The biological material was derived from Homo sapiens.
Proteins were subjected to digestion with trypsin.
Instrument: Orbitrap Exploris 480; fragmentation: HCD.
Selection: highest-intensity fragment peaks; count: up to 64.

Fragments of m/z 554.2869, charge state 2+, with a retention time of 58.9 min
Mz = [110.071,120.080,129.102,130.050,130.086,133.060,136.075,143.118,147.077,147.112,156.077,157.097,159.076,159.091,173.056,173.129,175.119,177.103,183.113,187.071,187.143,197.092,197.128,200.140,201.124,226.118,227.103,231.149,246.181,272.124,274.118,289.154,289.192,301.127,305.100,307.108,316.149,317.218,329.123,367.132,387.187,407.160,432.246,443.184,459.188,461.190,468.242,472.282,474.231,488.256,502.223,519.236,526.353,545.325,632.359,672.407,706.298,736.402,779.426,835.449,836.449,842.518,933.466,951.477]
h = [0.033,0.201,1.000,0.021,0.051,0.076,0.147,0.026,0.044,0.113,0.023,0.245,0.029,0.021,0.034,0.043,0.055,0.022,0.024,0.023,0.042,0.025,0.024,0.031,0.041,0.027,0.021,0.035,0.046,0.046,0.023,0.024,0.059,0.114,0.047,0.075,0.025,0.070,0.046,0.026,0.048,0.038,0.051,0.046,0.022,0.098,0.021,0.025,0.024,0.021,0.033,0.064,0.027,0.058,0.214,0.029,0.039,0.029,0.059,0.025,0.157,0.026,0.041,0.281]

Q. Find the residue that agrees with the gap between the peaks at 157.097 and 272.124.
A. Taking the difference yields 115.027, in agreement with aspartate (D), residue mass 115.027.

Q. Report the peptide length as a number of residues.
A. The peptide is 11 residues long.

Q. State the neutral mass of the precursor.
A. It comes to 1106.559 Da, via (m/z − 1.00728) × 2.

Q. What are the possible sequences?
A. GVDGFSLDAVK, 99%

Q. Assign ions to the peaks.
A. 129.102 -> a2+; 951.477 -> y9+; 157.097 -> b2+; 632.359 -> y6+; 120.080 -> immonium F; 836.449 -> y8+; 147.112 -> y1+; 317.218 -> y3+; 779.426 -> y7+; 545.325 -> y5+; 432.246 -> y4+; 130.086 -> y1-NH3+; 387.187 -> int. SLDA; 246.181 -> y2+; 272.124 -> b3+; 173.129 -> int. SL-CO; 933.466 -> y9-H2O+; 201.124 -> int. SL; 173.056 -> int. DG; 159.076 -> int. DA-CO; 316.149 -> int. SLD; 183.113 -> int. SL-H2O; 187.071 -> int. DA

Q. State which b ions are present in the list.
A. b2 and b3.

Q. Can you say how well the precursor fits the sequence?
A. Calculated m/z: 554.2877; error: -1.4 ppm.

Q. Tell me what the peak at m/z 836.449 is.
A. Peak m/z 836.449 -> y8+: the last 8 residues (GFSLDAVK), charge 1+.

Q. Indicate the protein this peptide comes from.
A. Amino acid transporter heavy chain SLC3A1 (SLC3A1, Q07837), residues 307 to 317.